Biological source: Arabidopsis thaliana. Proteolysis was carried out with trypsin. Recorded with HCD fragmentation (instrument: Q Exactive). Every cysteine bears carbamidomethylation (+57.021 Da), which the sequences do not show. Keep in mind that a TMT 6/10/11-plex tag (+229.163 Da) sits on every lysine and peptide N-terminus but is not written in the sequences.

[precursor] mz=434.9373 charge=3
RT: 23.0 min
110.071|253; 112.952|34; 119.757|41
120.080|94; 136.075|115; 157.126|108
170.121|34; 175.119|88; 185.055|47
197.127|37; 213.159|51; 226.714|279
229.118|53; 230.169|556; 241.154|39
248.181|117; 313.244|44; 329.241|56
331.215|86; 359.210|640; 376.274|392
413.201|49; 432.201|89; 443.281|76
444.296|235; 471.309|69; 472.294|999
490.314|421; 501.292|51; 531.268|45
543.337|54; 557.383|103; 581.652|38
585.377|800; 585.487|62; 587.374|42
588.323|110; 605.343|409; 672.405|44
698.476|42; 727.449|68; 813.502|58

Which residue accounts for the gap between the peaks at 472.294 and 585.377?
The two peaks differ by 113.083; this matches leucine or isoleucine (L/I), residue mass 113.084.

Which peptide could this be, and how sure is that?
EILIDNK
Match probability: 0.99

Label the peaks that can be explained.
int ID 229.118
tag ion 230.169
a1 331.215
b1 359.210
y1 376.274
a2 444.296
b2 472.294
y2 490.314
a3 557.383
b3 585.377
y3 605.343

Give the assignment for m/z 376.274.
m/z 376.274 represents y1, namely the last residue (K), charge 1+.

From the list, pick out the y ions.
y1, y2 and y3.

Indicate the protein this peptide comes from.
Nuclear transport factor 2 (NTF2) family protein (MUK11.15, Q9FMC7), residues 96 to 102.

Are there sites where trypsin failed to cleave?
None were missed.